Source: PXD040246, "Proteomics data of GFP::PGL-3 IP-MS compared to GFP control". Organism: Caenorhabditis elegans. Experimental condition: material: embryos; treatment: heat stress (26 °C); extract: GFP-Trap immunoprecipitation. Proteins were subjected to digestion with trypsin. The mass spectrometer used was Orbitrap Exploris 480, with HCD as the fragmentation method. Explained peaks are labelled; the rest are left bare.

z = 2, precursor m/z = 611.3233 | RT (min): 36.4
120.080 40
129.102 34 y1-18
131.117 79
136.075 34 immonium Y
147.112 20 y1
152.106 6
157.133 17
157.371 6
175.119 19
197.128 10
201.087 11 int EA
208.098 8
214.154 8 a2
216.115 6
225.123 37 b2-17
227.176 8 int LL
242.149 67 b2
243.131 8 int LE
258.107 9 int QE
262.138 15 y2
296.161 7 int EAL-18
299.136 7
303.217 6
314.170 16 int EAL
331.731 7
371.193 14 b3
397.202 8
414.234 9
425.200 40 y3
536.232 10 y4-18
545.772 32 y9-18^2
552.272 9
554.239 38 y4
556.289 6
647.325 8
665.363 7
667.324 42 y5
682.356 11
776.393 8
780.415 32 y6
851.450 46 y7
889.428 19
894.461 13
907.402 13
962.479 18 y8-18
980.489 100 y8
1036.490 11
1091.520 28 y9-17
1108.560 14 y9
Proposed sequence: LQEALLEYDK (prob. 0.99)
Molecular formula: C55H88N12O19; Mass error: +2.6 ppm; Share of listed intensity explained: 67%; Measured neutral mass: 1220.632 Da